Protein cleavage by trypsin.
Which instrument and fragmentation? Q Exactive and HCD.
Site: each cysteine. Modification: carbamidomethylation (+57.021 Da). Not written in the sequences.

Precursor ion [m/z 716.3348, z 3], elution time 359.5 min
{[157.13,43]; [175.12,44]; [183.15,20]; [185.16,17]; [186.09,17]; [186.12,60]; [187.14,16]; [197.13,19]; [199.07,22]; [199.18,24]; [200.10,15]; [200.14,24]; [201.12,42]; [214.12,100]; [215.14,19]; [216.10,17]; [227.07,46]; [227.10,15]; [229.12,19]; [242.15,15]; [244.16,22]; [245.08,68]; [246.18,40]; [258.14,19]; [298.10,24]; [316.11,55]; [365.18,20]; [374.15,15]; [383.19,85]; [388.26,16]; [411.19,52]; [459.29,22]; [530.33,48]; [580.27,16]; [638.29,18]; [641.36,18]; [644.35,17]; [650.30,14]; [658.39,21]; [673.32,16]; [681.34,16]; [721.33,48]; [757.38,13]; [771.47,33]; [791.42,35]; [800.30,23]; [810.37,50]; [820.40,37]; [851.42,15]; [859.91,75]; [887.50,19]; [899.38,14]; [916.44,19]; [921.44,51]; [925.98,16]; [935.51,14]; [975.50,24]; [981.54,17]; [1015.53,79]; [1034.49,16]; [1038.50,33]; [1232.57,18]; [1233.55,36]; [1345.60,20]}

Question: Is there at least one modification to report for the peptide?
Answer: No, nothing to report.

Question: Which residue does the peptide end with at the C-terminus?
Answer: Lysine [K].

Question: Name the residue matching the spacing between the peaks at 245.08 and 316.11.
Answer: The distance between the peaks is 71.03, which fits the residue mass of alanine (A), 71.04.

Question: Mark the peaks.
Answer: 227.07 [b2-H2O], 244.16 [y4++], 245.08 [b2], 246.18 [y2], 298.10 [b3-H2O], 316.11 [b3], 374.15 [VCN internal], 411.19 [b4-H2O], 673.32 [y11++], 810.37 [y13++], 859.91 [y14++], 916.44 [y15++], 1038.50 [y8], 1232.57 [y10]

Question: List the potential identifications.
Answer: EDAIVCNIGHFDCELQVK, 0.99

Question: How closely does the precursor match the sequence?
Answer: Calc. m/z 716.3347, error +0.1 ppm.

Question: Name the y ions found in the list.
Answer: y2, y4, y8, y10, y11, y13, y14 and y15.

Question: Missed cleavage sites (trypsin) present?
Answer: No.